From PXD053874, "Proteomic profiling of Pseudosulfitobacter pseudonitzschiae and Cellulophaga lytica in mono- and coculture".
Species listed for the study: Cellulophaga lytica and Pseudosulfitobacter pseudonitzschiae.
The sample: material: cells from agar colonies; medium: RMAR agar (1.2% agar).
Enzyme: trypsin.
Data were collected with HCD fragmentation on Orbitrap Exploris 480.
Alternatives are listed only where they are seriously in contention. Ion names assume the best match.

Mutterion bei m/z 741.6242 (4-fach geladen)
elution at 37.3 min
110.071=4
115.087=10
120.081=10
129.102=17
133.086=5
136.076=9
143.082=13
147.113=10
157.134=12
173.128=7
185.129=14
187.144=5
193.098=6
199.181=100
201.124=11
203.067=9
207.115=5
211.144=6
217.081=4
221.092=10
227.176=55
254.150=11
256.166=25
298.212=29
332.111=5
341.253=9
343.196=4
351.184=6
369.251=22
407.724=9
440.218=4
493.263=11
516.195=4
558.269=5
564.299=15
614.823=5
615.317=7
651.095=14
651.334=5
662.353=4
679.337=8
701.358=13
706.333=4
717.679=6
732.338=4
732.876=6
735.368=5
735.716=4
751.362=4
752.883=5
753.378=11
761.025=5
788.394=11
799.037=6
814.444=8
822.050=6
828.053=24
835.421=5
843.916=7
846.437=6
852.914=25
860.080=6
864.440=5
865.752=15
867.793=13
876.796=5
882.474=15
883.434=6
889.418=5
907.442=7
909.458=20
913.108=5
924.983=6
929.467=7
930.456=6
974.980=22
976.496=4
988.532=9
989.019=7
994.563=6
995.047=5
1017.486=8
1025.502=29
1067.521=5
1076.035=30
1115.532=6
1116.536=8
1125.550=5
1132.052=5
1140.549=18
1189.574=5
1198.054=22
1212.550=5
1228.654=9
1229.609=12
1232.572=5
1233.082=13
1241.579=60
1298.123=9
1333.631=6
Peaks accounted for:
| m/z | ion |
|---|---|
| 147.113 | y1 +K |
| 493.263 | y5 |
| 564.299 | y6 +A |
| 701.358 | y7 +H |
| 351.184 | y7^2 |
| 814.444 | y8 +I |
| 407.724 | y8^2 |
| 929.467 | y9 +D |
| 1115.532 | y11 +GE |
| 558.269 | y11^2 |
| 679.337 | y13^2 +KN |
| 752.883 | y14^2 +F |
| 788.394 | y15^2 +A |
| 852.914 | y16^2 +E |
| 909.458 | y17^2 +I |
| 974.980 | y18^2 +M |
| 1025.502 | y19^2 +T |
| 1076.035 | y20^2 +T |
| 717.679 | y20^3 |
| 1140.549 | y21^2 +E |
| 1198.054 | y22^2 +D |
| 799.037 | y22^3 |
| 1241.579 | y23^2 +S |
| 828.053 | y23^3 |
| 1298.123 | y24^2 +L |
| 865.752 | y24^3 |
| 1333.631 | y25^2 +A |
| 889.418 | y25^3 |
| 913.108 | y26^3 +A |
| 227.176 | b2 +II |
| 298.212 | b3 +A |
| 369.251 | b4 +A |
| 924.983 | b17^2 |
| 1132.052 | b21^2 |
| 129.102 | y1-H2O |
| 1212.550 | y12-NH3 |
| 843.916 | y16-H2O^2 |
| 1067.521 | y20-NH3^2 |
| 1232.572 | y23-H2O^2 |
| 1233.082 | y23-NH3^2 |
| 199.181 | a2 |
| 341.253 | a4 |
| 115.087 | internal-AA-CO |
| 143.082 | internal-AA |
| 157.134 | internal-IA-CO |
| 173.128 | internal-LS-CO |
| 185.129 | internal-IA |
| 201.124 | internal-LS |
| 203.067 | internal-SD |
| 256.166 | internal-IAA |
| 332.111 | internal-SDE |
| 343.196 | internal-AALS |
| 110.071 | H immonium |
| 120.081 | F immonium |
| 1116.536 | y11 M+1 |
Candidate peptides: {"IIAALSDETTMIEAFKNGEDIHASTASK": "99%"}
Modified residues: none | Molecular formula: C127H207N33O46S | Mass error: +2.8 ppm | Cleavages seen: 21 of 27 | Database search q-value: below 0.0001 | Protein: DNA polymerase I (polA, F0RC33) | Residues the ladder does not order: K16-N17, G18-E19, S24-S27